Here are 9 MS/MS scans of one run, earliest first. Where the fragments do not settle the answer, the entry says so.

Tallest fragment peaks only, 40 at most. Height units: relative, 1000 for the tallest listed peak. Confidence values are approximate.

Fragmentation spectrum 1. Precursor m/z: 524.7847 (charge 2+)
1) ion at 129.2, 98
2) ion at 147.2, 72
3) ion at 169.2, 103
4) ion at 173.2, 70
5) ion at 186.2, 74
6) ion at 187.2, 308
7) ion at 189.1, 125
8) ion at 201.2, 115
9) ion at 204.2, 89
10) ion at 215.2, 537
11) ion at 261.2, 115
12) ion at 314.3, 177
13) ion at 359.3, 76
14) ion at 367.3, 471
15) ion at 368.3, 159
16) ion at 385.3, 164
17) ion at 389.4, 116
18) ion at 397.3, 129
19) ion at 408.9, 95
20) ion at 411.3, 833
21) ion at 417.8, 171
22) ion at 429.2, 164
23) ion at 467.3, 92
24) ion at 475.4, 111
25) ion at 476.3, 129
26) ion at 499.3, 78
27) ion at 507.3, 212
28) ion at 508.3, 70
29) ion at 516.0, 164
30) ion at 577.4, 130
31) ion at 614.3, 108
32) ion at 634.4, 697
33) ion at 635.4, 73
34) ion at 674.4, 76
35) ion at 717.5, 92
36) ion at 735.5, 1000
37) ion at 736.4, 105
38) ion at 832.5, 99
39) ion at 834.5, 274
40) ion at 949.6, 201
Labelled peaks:
147.2 → y1+
204.2 → y2+
389.4 → y3+
476.3 → y4+
577.4 → y5+
634.4 → y6+
735.5 → y7+
834.5 → y8+
417.8 → y8++
949.6 → y9+
475.4 → y9++
215.2 → b2+
314.3 → b3+
129.2 → y1-H2O+
186.2 → y2-H2O+
717.5 → y7-H2O+
359.3 → y7-H2O++
408.9 → y8-H2O++
397.3 → b4-H2O+
187.2 → a2+
516.0 → precursor-H2O++
635.4 → y6+ isotope
736.4 → y7+ isotope
Putative peptide: VDVTGTSK(+57.02)GK
Estimated probability: 70%
Precursor neutral mass: 1047.555 Da

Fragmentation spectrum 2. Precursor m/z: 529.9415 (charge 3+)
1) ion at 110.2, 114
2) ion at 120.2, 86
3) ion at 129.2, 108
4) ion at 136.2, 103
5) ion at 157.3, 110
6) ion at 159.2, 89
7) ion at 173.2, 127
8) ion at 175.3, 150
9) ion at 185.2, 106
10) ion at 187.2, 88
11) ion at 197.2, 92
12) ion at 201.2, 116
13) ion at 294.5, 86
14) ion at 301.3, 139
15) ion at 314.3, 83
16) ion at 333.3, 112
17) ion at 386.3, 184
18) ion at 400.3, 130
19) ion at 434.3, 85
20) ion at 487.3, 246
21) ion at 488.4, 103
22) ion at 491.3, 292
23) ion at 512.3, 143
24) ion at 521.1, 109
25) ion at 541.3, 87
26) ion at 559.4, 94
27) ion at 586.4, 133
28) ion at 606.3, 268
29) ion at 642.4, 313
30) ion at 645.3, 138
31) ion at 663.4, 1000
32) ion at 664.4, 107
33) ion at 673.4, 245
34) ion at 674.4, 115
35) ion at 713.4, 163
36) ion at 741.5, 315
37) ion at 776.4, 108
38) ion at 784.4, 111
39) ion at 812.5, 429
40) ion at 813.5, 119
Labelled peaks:
175.3 → y1+
333.3 → y3+
434.3 → y4+
491.3 → y5+
606.3 → y6+
663.4 → y7+
776.4 → y8+
301.3 → b2+
400.3 → b3+
642.4 → b5+
741.5 → b6+
812.5 → b7+
645.3 → y7-H2O+
110.2 → imm. H
136.2 → imm. Y
664.4 → y7+ isotope
813.5 → b7+ isotope
Putative peptide: YHVELVAIGN(+0.98)GTASR
Estimated probability: 99%
Modified residues: deamidation on N10
Elemental formula: C69H110N20O23
Precursor error: -1.6 ppm
Precursor neutral mass: 1586.803 Da

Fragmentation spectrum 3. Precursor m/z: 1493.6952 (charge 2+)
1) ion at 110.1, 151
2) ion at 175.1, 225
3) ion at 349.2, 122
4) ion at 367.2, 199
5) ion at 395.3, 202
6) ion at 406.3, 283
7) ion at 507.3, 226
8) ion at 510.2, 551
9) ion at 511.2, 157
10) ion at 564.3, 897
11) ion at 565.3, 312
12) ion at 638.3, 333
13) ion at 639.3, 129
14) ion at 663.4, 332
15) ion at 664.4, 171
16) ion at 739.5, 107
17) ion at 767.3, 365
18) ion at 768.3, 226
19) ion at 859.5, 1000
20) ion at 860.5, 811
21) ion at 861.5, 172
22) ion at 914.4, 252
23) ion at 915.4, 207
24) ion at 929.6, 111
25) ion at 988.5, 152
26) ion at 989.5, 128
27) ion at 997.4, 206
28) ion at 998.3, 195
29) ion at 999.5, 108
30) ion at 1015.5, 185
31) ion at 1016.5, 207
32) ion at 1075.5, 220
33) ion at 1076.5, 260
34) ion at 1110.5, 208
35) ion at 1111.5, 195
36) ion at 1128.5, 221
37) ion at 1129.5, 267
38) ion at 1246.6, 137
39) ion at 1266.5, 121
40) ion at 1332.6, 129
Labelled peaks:
175.1 → y1+
349.2 → y3+
406.3 → y4+
507.3 → y5+
564.3 → y6+
663.4 → y7+
859.5 → y9+
988.5 → y10+
1075.5 → y11+
1332.6 → y14+
395.3 → b4+
510.2 → b5+
638.3 → b6+
767.3 → b7+
914.4 → b8+
1015.5 → b9+
1128.5 → b10+
997.4 → b9-H2O+
1110.5 → b10-H2O+
367.2 → a4+
110.1 → imm. H
511.2 → b5+ isotope
565.3 → y6+ isotope
639.3 → b6+ isotope
664.4 → y7+ isotope
768.3 → b7+ isotope
Putative peptide: GEAHDQEFTIHC(+57.02)QVSGLSEPVVGTGSSR as its M+2 isotope
Estimated probability: 95%
Modified residues: carbamidomethylation on C12
Elemental formula: C124H194N38O46S
Precursor neutral mass: 2985.376 Da (M+2 peak)

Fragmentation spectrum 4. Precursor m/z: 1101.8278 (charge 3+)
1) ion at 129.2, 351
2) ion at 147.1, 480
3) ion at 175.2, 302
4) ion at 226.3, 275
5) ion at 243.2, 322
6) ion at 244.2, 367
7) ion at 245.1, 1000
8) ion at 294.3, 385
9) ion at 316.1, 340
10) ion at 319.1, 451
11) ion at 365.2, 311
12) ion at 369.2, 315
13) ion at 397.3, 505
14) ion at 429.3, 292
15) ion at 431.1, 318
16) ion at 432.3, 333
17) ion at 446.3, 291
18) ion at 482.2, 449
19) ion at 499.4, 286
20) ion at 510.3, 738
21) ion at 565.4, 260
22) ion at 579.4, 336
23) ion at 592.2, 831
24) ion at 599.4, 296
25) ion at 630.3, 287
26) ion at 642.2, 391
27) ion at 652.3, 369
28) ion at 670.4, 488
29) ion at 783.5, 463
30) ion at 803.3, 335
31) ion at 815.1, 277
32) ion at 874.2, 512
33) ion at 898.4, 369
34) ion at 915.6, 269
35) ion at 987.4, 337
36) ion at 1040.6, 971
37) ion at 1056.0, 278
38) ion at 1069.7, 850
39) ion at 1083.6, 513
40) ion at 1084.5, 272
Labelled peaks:
147.1 → y1+
294.3 → y2+
365.2 → y3+
565.4 → y5+
783.5 → y7+
915.6 → y25+++
245.1 → b2+
316.1 → b3+
431.1 → b4+
803.3 → b7+
987.4 → b9+
630.3 → b12++
815.1 → b15++
129.2 → y1-H2O+
Putative peptide: DEADEKDAIATVNKQEDANFSNNAM(+15.99)AEAFK as its M+1 isotope
Estimated probability: 50%
Other possibilities: DEADEKDAIATVNKQEDANFSNN(+0.98)AM(+15.99)AEAFK (confidence 30%)
The extra dalton could be deamidation or an isotope peak.
Precursor neutral mass: 3302.462 Da (M+1 peak)

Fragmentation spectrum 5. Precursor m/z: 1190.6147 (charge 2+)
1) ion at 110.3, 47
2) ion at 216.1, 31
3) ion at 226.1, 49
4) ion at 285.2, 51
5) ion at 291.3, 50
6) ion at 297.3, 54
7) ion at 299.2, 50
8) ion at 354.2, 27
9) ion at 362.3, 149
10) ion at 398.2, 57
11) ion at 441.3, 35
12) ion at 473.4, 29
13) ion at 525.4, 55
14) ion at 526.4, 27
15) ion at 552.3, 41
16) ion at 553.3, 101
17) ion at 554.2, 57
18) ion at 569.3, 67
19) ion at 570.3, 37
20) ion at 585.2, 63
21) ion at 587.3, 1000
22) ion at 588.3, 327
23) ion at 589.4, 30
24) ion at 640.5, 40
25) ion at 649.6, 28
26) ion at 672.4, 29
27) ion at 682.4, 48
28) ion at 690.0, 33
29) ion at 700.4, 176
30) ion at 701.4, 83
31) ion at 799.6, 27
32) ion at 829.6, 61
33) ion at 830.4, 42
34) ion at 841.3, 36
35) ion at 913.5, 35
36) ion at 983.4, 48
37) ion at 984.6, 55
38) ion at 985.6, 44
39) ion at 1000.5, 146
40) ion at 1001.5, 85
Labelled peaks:
291.3 → y3+
362.3 → y4+
587.3 → y6+
799.6 → y8+
913.5 → y9+
984.6 → y10+
553.3 → b5+
1000.5 → b9+
569.3 → y6-H2O+
299.2 → b3-H2O+
398.2 → b4-H2O+
983.4 → b9-NH3+
525.4 → a5+
672.4 → a6+
700.4 → b6+ or y7+
110.3 → imm. H
588.3 → y6+ isotope
1001.5 → b9+ isotope
Putative peptide: SQTVHFQ(+0.98)GNPVTVANVIPQAGSK
Estimated probability: 40%
Other possibilities: SQ(+0.98)TVHFQGNPVTVANVIPQAGSK (confidence 25%); SQTVHFQGN(+0.98)PVTVANVIPQAGSK (confidence 10%)
These differ only in where the modification sits.
Precursor neutral mass: 2379.215 Da

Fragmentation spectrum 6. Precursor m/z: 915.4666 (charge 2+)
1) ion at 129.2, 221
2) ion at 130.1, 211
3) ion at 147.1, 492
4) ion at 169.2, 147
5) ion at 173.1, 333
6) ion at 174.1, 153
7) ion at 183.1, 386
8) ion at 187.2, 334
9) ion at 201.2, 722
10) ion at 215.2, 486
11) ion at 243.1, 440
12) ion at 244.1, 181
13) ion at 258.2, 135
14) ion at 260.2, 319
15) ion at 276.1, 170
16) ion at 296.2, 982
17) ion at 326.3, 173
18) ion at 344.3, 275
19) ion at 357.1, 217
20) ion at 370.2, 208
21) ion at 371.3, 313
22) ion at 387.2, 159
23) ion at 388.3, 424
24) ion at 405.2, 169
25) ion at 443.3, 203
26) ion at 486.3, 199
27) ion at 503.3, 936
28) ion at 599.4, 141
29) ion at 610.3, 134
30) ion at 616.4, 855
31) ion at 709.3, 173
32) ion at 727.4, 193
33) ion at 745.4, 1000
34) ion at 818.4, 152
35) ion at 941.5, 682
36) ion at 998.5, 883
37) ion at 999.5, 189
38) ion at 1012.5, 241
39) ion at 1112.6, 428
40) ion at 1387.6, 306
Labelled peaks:
147.1 → y1+
260.2 → y2+
388.3 → y3+
503.3 → y4+
616.4 → y5+
745.4 → y6+
941.5 → y8+
998.5 → y9+
1112.6 → y10+
1387.6 → y12+
201.2 → b2+
443.3 → b4+
129.2 → y1-H2O+
243.1 → y2-NH3+
370.2 → y3-H2O+
371.3 → y3-NH3+
486.3 → y4-NH3+
599.4 → y5-NH3+
727.4 → y6-H2O+
183.1 → b2-H2O+
296.2 → b3-H2O+
173.1 → a2+
999.5 → y9+ isotope
Putative peptide: VTIEGW(+31.99)NGPVEIDQIK
Estimated probability: 90%
Modified residues: dioxidation on W6
Elemental formula: C81H128N20O28
Precursor error: -1.1 ppm
Precursor neutral mass: 1828.919 Da

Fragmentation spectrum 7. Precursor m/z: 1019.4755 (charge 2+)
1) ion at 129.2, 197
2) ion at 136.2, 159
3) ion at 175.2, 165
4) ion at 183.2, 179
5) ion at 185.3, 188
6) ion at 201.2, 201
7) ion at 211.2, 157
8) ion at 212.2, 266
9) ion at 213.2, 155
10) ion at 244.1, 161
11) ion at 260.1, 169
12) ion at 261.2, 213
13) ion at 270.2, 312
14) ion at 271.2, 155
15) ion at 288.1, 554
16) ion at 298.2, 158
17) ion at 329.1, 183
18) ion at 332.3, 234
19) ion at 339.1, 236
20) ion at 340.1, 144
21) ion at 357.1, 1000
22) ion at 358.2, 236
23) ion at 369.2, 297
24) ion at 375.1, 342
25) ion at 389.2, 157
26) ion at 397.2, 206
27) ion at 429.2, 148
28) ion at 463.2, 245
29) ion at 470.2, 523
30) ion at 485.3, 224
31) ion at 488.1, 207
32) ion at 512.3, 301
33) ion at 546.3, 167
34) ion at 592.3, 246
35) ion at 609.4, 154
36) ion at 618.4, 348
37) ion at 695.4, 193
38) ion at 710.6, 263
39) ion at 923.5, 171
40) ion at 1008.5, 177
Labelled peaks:
261.2 → y2+
332.3 → y3+
463.2 → y4+
592.3 → y5+
1008.5 → y9+
288.1 → b2+
375.1 → b3+
488.1 → b4+
244.1 → y2-NH3+
270.2 → b2-H2O+
357.1 → b3-H2O+
470.2 → b4-H2O+
260.1 → a2+
129.2 → y1-H2O+ or a1+
Putative peptide: (+42.01)-NMSIVENTVTDTVEMANK
Estimated probability: 40%
Precursor neutral mass: 2036.936 Da

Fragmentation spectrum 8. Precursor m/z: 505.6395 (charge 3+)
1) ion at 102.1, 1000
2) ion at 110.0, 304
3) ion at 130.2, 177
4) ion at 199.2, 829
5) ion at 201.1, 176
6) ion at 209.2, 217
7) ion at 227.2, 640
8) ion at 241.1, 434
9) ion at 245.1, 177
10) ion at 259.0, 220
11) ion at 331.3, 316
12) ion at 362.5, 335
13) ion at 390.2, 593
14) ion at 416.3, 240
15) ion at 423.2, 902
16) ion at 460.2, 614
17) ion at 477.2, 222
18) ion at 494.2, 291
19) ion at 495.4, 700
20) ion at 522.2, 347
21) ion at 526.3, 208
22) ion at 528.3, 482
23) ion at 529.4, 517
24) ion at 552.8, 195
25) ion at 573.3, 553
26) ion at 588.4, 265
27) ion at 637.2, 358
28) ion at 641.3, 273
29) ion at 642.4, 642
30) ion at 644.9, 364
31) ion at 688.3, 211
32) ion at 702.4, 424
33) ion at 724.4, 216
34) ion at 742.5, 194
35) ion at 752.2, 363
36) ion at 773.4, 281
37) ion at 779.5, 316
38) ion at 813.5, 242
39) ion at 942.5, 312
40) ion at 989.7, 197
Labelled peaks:
416.3 → y4+
529.4 → y5+
642.4 → y6+
779.5 → y7+
390.2 → y7++
989.7 → y9+
495.4 → y9++
552.8 → y10++
588.4 → y11++
644.9 → y12++
688.3 → y13++
227.2 → b2+
526.3 → b5+
494.2 → b9++
199.2 → a2+
110.0 → imm. H
Putative peptide: (+26.02)-ISLADPLHLILGAR
Estimated probability: 75%
Precursor neutral mass: 1513.897 Da

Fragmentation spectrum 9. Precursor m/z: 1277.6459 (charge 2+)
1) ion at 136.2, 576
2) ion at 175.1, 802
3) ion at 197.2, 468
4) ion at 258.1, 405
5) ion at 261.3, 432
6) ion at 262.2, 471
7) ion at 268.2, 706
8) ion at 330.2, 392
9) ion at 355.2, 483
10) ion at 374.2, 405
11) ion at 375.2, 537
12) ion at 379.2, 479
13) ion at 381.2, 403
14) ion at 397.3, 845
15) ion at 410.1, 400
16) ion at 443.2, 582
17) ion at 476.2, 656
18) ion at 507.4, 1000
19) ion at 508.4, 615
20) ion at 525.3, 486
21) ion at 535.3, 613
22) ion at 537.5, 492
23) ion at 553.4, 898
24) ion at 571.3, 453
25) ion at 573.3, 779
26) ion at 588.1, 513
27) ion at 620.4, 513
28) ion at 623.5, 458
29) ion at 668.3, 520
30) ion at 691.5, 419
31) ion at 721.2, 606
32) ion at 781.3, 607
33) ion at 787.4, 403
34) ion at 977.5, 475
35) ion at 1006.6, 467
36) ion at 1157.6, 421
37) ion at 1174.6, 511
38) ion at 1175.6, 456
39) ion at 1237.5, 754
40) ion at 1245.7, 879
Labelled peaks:
175.1 → y1+
379.2 → y3+
977.5 → y9+
262.2 → b2+
375.2 → b3+
476.2 → b4+
1174.6 → b10+
1157.6 → b10-NH3+
1175.6 → b10+ isotope
Putative peptide: NFLTTLLFSHGTPM(+15.99)LLAGDEFGR as its M+1 isotope
Estimated probability: 65%
Precursor neutral mass: 2553.277 Da (M+1 peak)

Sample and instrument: Sample conditions: organism: Salmonella enterica serovar Typhimurium; material: cells; medium: M9CA medium with glucose. The protease used was trypsin. Instrument for these spectra: Orbitrap Fusion Lumos. Fragment tolerance: 0.5 m/z.